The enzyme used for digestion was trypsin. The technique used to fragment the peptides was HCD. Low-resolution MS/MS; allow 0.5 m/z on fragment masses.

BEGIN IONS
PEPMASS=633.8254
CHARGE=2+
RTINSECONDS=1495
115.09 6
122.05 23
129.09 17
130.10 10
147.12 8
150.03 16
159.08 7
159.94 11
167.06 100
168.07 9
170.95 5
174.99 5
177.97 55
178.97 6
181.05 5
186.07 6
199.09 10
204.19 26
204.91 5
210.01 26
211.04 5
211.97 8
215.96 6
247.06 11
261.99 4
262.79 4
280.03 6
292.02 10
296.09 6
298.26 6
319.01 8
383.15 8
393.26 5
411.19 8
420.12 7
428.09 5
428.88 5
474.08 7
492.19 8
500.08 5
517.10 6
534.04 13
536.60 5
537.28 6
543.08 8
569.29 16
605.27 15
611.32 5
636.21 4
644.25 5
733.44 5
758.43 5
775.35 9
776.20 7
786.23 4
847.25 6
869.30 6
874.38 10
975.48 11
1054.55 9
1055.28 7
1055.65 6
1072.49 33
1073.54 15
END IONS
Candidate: [Carbamidomethyl]-HPTVLQNTDGK (prob. 50%) / H[Carbamidomethyl]PTVLQNTDGK (prob. 35%)
The doubt is over which residue is modified.
Observed mass: 1265.636 Da
Peak assignments under the best match: y1-18 = 129.09, y1 = 147.12, a1 = 167.06, y2-18 = 186.07, y2 = 204.19, b2 = 292.02, y3 = 319.01, b3 = 393.26, y4 = 420.12, b4-18 = 474.08, b4 = 492.19, y5-17 = 517.10, y5 = 534.04, b5 = 605.27, y6-18 = 644.25, b6 = 733.44, y7 = 775.35, b7 = 847.25, y8 = 874.38, y9 = 975.48, y10-18 = 1054.55, y10 = 1072.49, y10 M+1 = 1073.54